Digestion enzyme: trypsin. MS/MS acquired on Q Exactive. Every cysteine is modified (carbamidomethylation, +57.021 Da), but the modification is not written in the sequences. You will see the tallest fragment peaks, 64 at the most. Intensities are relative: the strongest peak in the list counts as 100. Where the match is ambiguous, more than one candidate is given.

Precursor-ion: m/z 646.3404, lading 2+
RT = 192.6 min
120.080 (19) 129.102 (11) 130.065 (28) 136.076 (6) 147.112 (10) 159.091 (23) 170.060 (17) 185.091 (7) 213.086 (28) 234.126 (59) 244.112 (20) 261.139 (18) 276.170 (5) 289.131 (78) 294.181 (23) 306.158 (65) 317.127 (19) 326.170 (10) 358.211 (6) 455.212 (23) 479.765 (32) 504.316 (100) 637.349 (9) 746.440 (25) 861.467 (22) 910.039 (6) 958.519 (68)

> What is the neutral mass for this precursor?
First m/z − 1.00728, then × 2: 1290.666 Da.

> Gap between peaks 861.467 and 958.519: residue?
The separation is 97.052, consistent with proline (P) at residue mass 97.053.

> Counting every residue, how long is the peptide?
10 residues in total.

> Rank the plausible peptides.
1. WFPDIEPLFK (prob. 99%)

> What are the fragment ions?
504.316 [y4], 958.519 [y8], 306.158 [a2], 479.765 [y8^2+], 213.086 [int. PD], 746.440 [y6], 294.181 [y2], 455.212 [int. PDIE], 159.091 [imm W], 861.467 [y7], 120.080 [imm F], 129.102 [y1-H2O], 147.112 [y1], 326.170 [int. PDI], 185.091 [int. PD-CO], 358.211 [int. PLF], 276.170 [y2-H2O]

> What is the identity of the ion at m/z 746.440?
Ion y6 is the peak at m/z 746.440: the last 6 residues (IEPLFK), charge 1+.

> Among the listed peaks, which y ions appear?
y1, y2, y4, y6, y7 and y8.

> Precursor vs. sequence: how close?
+1.1 ppm, based on a calculated m/z of 646.3397.